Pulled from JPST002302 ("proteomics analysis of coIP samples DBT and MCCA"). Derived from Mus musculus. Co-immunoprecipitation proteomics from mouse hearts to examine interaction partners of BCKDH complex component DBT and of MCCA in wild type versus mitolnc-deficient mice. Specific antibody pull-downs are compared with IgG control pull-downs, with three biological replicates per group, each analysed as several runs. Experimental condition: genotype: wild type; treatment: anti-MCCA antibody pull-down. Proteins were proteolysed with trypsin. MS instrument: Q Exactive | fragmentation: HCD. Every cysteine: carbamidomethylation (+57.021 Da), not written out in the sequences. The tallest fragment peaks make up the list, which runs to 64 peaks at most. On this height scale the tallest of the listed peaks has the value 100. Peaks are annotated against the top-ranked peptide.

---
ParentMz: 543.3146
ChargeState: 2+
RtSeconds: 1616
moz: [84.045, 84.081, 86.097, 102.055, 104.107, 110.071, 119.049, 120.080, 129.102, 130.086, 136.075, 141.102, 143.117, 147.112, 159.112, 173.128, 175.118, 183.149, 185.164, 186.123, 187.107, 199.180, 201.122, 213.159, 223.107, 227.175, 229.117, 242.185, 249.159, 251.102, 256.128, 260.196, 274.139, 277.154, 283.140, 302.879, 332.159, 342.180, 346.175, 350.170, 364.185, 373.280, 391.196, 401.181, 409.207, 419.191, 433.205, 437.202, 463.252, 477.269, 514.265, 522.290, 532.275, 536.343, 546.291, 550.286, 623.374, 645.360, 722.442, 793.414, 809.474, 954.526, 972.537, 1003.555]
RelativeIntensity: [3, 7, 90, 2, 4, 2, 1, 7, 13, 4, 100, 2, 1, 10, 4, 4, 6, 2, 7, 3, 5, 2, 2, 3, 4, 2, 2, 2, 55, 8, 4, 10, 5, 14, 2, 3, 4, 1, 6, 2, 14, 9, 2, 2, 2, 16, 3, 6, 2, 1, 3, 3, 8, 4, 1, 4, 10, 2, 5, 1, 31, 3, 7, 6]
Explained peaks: 136.08 (Y immonium), 86.10 (L/I immonium), 249.16 (a2), 809.47 (y7), 364.19 (b3), 277.15 (b2), 129.10 (y1-18), 260.20 (y2), 623.37 (y5), 147.11 (y1), 373.28 (y3), 532.28 (b5-18), 251.10 (YS internal), 84.08 (K-17 immonium), 972.54 (y8), 346.18 (b3-18), 437.20 (YSVS internal), 187.11 (SV internal), 274.14 (SVS internal), 722.44 (y6), 130.09 (y1-17), 256.13 (SVS-18 internal), 550.29 (b5), 536.34 (y4), 332.16 (YSV-18 internal), 223.11 (YS-28 internal), 159.11 (SV-28 internal), 954.53 (y8-18), 522.29 (a5), 350.17 (YSV internal), 463.25 (b4), 242.19 (y2-18), 227.18 (LL internal), 199.18 (LL-28 internal), 477.27 (SYLL internal)
Match: LYSVSYLLK
Confidence in the match: 0.99
Formula: C53H84N10O14
Explained intensity: 83%
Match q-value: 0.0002
Source protein: Filamin-A (Flna, Q8BTM8)
Location: 2613-2621
Taxon: Mus musculus